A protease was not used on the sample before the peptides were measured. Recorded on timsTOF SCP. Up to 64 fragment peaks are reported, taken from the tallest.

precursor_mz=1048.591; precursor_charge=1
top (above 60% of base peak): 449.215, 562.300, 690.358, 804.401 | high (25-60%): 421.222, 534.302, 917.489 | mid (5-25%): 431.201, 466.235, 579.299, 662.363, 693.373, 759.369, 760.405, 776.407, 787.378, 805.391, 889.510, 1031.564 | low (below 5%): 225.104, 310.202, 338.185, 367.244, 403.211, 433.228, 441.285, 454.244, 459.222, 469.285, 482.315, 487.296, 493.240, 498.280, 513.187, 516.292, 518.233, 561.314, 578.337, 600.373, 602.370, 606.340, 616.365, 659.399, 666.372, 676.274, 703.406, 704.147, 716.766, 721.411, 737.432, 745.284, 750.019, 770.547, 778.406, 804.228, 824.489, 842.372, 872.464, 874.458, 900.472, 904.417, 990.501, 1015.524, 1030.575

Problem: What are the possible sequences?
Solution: (pyro)-QLSHLQNLI (0.99)

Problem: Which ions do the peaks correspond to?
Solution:
600.373 y(5)
737.432 y(6)
449.215 b(4)
562.300 b(5)
690.358 b(6)
804.401 b(7)
917.489 b(8)
469.285 y(4)-H2O
431.201 b(4)-H2O
787.378 b(7)-NH3
421.222 a(4)
534.302 a(5)
662.363 a(6)
776.407 a(7)
1030.575 precursor-H2O
1031.564 precursor-NH3
338.185 internal-LSH
466.235 internal-SHLQ
805.391 b(7) M+1